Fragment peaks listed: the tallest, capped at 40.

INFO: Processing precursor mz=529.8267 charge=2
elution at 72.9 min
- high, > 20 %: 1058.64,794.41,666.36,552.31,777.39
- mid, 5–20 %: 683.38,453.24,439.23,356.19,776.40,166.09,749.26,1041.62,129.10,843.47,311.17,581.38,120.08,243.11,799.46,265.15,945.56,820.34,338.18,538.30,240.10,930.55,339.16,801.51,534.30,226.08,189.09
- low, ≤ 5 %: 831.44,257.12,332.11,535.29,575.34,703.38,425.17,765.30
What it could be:
  KEILSLDKL	high
Error: +0.5 ppm
Share of listed intensity explained: 23%
Bond coverage: 4 of 8
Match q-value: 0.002
Species: Homo sapiens
Measured neutral mass: 1057.639 Da
Peak identities:
mz,ion
575.34,y(5)
799.46,b(7)
801.51,y(7)
930.55,y(8)
1058.64,p
Apparently also in the isolation window: QQVPVNQVF/2 at m/z 529.79, with y(1) 166.09, b(2) 257.12, y(2) 265.15, b(3) 356.19, b(4) 453.24, b(5) 552.31, b(6) 666.36, y(6) 703.38, b(7) 794.41

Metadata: Taxonomy: Homo sapiens. Experimental condition: strain: CAMA-1; material: cell line; health: breast adenocarcinoma (HR+); treatment: abemaciclib. Digestion protocol: none (no protease). Note that the instrument was LTQ FT.